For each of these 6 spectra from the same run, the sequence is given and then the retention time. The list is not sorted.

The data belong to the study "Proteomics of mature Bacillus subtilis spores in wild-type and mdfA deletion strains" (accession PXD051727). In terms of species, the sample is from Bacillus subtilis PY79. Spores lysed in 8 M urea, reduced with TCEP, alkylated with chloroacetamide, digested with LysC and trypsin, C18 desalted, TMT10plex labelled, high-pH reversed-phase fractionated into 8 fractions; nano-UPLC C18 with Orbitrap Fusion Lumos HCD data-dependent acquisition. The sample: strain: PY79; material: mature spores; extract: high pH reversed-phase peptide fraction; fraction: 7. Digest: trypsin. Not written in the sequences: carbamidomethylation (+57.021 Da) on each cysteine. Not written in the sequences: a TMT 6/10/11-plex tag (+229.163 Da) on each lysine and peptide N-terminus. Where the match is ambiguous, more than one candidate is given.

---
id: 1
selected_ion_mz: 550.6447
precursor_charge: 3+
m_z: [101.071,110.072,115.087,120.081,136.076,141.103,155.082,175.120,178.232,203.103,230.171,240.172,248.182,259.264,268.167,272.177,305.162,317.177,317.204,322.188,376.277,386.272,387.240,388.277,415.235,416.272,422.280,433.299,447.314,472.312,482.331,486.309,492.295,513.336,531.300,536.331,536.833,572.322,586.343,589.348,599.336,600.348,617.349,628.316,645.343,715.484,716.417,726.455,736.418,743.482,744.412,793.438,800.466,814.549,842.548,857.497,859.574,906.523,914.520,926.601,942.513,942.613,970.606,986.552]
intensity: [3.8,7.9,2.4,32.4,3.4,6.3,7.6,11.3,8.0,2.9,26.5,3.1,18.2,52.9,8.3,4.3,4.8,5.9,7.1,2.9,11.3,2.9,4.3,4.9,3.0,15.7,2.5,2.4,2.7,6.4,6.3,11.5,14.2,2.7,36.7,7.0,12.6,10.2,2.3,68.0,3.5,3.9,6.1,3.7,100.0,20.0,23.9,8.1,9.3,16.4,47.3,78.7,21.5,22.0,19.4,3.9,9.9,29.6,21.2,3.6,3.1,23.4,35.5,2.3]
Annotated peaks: 120.08 imm F, 155.08 int. PG, 175.12 y1, 230.17 whole tag, 268.17 int. PGI, 305.16 y2-17, 317.20 b1, 322.19 y2, 388.28 a2, 415.24 int. LGFP, 416.27 b2, 492.30 y4, 531.30 b3, 572.32 y5-17, 589.35 y5, 617.35 a4, 628.32 b4-17, 645.34 b4, 716.42 a5, 736.42 y6, 744.41 b5, 793.44 y7, 857.50 b6, 906.52 y8, 914.52 b7
What it could be:
1) SVN(deam)NVLGFPGIFR - 98%
Elution time: 91.9 minutes

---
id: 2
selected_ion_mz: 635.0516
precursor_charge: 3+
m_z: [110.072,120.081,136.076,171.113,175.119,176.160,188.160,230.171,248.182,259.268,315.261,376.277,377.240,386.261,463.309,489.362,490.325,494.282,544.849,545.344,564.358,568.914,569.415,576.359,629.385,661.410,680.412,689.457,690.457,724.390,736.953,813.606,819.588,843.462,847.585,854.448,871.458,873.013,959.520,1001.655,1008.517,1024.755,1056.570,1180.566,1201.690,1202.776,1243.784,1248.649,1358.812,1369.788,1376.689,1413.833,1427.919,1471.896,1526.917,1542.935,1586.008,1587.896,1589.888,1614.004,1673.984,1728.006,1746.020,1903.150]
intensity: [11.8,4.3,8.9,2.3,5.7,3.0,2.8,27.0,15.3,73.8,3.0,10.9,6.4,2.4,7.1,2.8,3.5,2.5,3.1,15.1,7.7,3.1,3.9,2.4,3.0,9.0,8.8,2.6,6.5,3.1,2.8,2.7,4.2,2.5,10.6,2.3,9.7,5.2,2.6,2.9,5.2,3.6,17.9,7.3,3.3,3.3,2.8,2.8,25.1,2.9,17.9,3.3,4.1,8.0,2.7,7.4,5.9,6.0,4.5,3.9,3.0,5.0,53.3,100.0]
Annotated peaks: 120.08 imm F, 175.12 y1, 230.17 whole tag, 377.24 b1, 490.33 b2, 545.34 y5, 819.59 a3, 847.59 b3, 959.52 y9, 1001.66 b5, 1056.57 y10, 1243.78 b7, 1358.81 b8, 1413.83 y11, 1471.90 b9, 1526.92 y12, 1542.94 b10, 1903.15 precursor
What it could be:
1) FIKPGLEDLAVSR - 99%
Elution time: 72.3 minutes

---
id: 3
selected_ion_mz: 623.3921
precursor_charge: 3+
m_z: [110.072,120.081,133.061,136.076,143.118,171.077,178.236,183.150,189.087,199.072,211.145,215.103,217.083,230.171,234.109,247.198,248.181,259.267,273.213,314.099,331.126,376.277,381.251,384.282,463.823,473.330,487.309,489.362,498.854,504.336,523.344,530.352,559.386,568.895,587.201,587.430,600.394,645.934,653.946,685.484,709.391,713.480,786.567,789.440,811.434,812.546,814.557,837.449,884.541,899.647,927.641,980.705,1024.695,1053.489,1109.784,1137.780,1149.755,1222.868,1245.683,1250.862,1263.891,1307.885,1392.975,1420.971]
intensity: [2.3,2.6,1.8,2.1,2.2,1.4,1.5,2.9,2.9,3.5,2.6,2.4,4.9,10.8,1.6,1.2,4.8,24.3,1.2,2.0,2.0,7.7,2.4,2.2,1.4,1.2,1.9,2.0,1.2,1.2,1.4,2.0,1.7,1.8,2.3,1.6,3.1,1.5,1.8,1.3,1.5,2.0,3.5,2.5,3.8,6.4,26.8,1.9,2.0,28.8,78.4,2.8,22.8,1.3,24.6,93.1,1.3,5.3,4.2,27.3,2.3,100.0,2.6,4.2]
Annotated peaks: 133.06 y1, 183.15 int. IP-28, 211.15 int. IP, 215.10 int. VD, 217.08 y2-17, 230.17 whole tag, 234.11 y2, 331.13 y3-18, 381.25 int. PIIG, 504.34 b5-17^2, 587.43 b1, 645.93 b8-17^2, 786.57 a3, 814.56 b3, 899.65 a4, 927.64 b4, 1024.70 b5, 1109.78 a6, 1137.78 b6, 1222.87 a7, 1250.86 b7, 1307.89 b8, 1392.98 a9, 1420.97 b9
What it could be:
1) KLNIPIIGIVDTN - 99%
Elution time: 97.9 minutes

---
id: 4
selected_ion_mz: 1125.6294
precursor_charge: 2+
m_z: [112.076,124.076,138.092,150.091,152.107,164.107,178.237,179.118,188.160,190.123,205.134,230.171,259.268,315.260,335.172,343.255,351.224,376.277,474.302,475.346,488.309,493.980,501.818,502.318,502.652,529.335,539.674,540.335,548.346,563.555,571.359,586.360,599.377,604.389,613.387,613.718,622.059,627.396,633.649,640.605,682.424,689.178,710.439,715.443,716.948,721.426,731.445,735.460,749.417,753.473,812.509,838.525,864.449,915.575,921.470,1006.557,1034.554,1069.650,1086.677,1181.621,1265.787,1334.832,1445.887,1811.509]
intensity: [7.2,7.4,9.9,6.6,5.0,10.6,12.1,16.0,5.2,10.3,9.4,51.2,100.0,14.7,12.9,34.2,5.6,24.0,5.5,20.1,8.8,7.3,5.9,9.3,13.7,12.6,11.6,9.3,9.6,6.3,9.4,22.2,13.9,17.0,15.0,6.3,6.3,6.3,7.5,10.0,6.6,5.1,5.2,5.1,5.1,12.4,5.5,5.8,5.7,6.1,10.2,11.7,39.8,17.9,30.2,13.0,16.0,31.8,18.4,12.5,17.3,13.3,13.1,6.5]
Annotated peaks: 230.17 whole tag, 315.26 a1, 343.26 b1, 376.28 y1, 475.35 y2, 529.34 b2, 586.36 b3, 604.39 y3, 721.43 a4, 749.42 b4, 864.45 b5, 915.58 y6, 921.47 b6, 1006.56 a7, 1034.55 b7, 1069.65 y8, 1181.62 b8
What it could be:
1) LWGYN(deam)GLFPGPTIEVK - 99%
Elution time: 104.7 minutes

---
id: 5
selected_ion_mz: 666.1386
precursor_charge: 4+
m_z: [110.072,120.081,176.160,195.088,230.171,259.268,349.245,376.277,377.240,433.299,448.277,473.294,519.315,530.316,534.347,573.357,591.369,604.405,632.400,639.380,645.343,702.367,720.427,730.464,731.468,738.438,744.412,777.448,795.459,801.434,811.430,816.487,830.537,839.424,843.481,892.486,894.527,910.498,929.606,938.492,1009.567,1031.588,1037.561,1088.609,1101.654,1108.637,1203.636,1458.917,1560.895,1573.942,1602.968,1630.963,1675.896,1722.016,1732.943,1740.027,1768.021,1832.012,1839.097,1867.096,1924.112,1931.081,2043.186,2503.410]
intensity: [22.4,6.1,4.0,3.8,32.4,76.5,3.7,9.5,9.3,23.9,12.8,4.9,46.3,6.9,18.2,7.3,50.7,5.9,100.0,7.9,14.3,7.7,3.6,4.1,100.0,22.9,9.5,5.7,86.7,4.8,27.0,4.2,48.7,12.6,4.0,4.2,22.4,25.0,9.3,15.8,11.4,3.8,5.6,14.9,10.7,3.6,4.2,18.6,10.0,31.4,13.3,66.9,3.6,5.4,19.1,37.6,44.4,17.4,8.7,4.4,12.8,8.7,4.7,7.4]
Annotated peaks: 110.07 imm H, 120.08 imm F, 195.09 int. GH, 230.17 whole tag, 349.25 a1, 376.28 y1, 377.24 b1, 433.30 y2, 448.28 b2, 473.29 int. DK, 519.32 b3, 530.32 int. GDK, 534.35 y3, 573.36 y4-18, 591.37 y4, 604.41 a4, 632.40 b4, 645.34 int. GDKN(deam), 720.43 y5-18, 731.47 b5, 738.44 y5, 777.45 y6-18, 795.46 y6, 830.54 b6, 894.53 y7, 929.61 b7, 1031.59 y8, 1088.61 y9, 1101.65 b9, 1203.64 y10, 1458.92 b10, 1560.90 y11, 1573.94 b11, 1602.97 a12, 1630.96 b12, 1732.94 y13, 1740.03 a13, 1768.02 b13, 1832.01 y14, 1839.10 a14, 1867.10 b14, 1924.11 b15, 1931.08 y15
What it could be:
1) FAALVVVGDKN(deam)GHVGFGTGK - 99%
Elution time: 78.9 minutes

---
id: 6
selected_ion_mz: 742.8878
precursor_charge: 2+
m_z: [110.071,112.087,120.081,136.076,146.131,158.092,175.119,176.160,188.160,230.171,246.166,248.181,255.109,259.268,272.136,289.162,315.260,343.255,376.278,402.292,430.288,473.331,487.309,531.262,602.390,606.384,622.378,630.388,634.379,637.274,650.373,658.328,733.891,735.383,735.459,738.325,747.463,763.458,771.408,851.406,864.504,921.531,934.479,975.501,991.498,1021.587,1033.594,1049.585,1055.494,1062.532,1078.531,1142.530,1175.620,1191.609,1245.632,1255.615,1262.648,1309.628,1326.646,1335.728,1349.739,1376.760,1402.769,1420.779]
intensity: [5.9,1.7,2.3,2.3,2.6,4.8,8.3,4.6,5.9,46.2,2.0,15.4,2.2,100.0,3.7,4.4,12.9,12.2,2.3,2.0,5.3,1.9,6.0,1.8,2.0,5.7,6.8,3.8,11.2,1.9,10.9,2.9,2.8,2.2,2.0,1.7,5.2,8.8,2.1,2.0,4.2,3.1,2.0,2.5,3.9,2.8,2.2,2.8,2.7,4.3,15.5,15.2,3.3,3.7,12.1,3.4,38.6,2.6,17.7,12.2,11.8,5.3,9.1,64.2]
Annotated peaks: 112.09 imm R-17, 120.08 imm F, 158.09 y1-17, 175.12 y1, 230.17 whole tag, 272.14 y2-17, 289.16 y2, 315.26 a1, 343.26 b1, 402.29 a2, 430.29 b2, 487.31 b3, 606.38 a4, 634.38 b4, 637.27 y5, 733.89 precursor-18^2, 738.33 y6, 747.46 b5, 851.41 y7, 1033.59 b8, 1055.49 y9, 1142.53 y10
What it could be:
1) ISGFITGQM(diox)NR - 90%
Elution time: 54.8 minutes